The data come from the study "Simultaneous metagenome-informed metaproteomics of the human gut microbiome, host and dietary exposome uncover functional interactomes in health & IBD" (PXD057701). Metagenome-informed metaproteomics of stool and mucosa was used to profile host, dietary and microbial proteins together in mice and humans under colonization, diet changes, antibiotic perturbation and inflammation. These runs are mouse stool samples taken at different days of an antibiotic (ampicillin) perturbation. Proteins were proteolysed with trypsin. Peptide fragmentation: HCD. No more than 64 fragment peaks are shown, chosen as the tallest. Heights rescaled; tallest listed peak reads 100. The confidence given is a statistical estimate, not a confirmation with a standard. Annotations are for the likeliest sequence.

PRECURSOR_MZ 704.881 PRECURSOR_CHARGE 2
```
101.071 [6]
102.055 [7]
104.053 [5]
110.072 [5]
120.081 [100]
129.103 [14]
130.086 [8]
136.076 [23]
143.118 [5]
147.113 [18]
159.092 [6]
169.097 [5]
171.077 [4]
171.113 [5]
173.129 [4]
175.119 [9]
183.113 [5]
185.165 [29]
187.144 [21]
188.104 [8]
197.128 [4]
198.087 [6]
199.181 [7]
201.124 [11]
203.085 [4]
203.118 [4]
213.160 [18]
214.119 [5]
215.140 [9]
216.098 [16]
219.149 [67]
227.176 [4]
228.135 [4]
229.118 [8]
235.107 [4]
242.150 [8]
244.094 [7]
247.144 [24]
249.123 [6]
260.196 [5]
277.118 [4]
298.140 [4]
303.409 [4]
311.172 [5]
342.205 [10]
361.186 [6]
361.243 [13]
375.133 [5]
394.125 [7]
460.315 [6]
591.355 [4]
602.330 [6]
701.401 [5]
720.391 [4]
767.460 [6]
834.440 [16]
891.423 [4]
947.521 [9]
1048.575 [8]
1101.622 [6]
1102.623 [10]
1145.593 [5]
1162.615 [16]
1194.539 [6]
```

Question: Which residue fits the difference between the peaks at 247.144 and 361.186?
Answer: The gap is 114.042, which matches asparagine (N), residue mass 114.043.

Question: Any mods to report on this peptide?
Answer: No, there is none to report.

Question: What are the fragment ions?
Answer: imm. F at 120.081, a2 at 219.149, b2 at 247.144, internal-TL-CO at 187.144, y1 at 147.113, y7 at 834.440, y10 at 1162.615, internal-NT at 216.098, y1-H2O at 129.103, y3 at 361.243, internal-VT at 201.124, internal-TL at 215.140, y8 at 947.521, internal-NT-CO at 188.104, y1-NH3 at 130.086, y9 at 1048.575, imm. E at 102.055, internal-NE at 244.094, internal-NT-H2O at 198.087, b3 at 361.186, y4 at 460.315, imm. M at 104.053, y2 at 260.196, internal-VN at 214.119, internal-VT-H2O at 183.113, y10-NH3 at 1145.593, internal-NEM at 375.133, internal-LN at 228.135, y5 at 591.355, y6 at 720.391, internal-VT-CO at 173.129, internal-TL-H2O at 197.128

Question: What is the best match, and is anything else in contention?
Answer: FVNTLNEMVTIK - 0.99

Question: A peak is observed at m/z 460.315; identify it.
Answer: The ion y4 gives the peak at m/z 460.315; it corresponds to the last 4 residues (VTIK), charge 1+.

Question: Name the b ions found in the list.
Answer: b2 and b3.

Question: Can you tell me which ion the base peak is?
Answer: The signal at m/z 120.081 is annotated imm. F: the immonium ion of phenylalanine.